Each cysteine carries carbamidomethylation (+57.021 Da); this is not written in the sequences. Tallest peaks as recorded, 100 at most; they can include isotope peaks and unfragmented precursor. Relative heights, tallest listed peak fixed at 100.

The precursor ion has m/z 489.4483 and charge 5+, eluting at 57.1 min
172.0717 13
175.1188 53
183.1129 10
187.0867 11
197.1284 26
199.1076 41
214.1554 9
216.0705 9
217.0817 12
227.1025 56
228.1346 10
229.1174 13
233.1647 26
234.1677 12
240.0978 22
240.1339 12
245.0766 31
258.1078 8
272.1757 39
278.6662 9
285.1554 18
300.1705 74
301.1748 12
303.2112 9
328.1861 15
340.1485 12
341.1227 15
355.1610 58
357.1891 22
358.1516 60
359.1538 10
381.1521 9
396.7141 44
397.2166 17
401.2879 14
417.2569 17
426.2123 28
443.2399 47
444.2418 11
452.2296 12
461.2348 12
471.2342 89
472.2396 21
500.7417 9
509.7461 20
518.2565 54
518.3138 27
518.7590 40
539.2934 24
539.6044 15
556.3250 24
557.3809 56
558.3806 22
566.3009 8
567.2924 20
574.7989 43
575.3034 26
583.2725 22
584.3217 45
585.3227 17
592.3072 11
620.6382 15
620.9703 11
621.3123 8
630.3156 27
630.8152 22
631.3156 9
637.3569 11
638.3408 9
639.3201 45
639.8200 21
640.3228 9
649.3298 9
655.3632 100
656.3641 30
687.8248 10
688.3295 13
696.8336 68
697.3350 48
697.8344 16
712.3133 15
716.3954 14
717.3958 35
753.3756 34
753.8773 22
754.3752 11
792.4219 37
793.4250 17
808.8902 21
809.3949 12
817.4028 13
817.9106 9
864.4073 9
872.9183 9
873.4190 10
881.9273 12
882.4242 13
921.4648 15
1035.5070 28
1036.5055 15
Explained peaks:
y1+	175.1188
y2+	303.2112
y3+	417.2569
y5+	655.3632
y5++	328.1861
y6+	792.4219
y6++	396.7141
y7+	921.4648
y7++	461.2348
y8+	1035.5070
y8++	518.2565
y9++	574.7989
y10++	639.3201
y11++	696.8336
y12++	753.3756
y13++	817.4028
y14++	881.9273
y15+++	620.6382
b2+	300.1705
b3+	357.1891
b4+	471.2342
b5+	584.3217
y5-H2O+	637.3569
y5-NH3+	638.3408
y7-H2O++	452.2296
y8-NH3++	509.7461
y10-H2O++	630.3156
y11-H2O++	687.8248
y13-NH3++	808.8902
y14-H2O++	872.9183
b5-NH3+	567.2924
a2+	272.1757
a4+	443.2399
a5+	556.3250
int. GN	172.0717
int. PE-CO	199.1076
int. DE-CO	217.0817
int. PE	227.1025
int. NI	228.1346
int. LD	229.1174
int. EQ-H2O	240.0978
int. DE	245.0766
int. EQ	258.1078
int. GNI	285.1554
int. PEQ	355.1610
int. WGN	358.1516
int. NEH	381.1521
int. PEQLD	583.2725
int. PEQLDE	712.3133
b2+ isotope	301.1748
int. WGN isotope	359.1538
y6++ isotope	397.2166
a4+ isotope	444.2418
b4+ isotope	472.2396
y8++ isotope	518.7590
y9++ isotope	575.3034
b5+ isotope	585.3227
y15+++ isotope	620.9703
y10-H2O++ isotope	630.8152
y10-H2O++ 2nd isotope	631.3156
y10++ isotope	639.8200
y10++ 2nd isotope	640.3228
y5+ isotope	656.3641
y11-H2O++ isotope	688.3295
y11++ isotope	697.3350
y11++ 2nd isotope	697.8344
y12++ isotope	753.8773
y12++ 2nd isotope	754.3752
y6+ isotope	793.4250
y13-NH3++ isotope	809.3949
y13++ isotope	817.9106
y14-H2O++ isotope	873.4190
y14++ isotope	882.4242
y8+ isotope	1036.5055
Leading candidate: IWGNIPEQLDEINEHHTNKR [confident, 99%]
Calculated mass: 2442.2040 Da
Mass error: +0.4 ppm
Source protein: Glycerol-3-phosphate dehydrogenase [NAD(P)+] (gpsA, Q93D83)
Protein positions: 31-50
Residues whose order the peaks leave open: I1-W2, H16-T17

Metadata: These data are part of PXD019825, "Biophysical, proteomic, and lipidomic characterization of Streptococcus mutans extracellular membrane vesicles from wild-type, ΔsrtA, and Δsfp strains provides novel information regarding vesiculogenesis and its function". Organism: Streptococcus mutans serotype C. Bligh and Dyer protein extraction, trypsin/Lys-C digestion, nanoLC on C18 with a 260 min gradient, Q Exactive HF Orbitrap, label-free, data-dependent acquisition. Recorded for this sample: material: cytoplasmic membrane; medium: Terleckyj defined medium; genotype: wild type. Cleavage enzyme: trypsin. Acquisition was done on Q Exactive HF.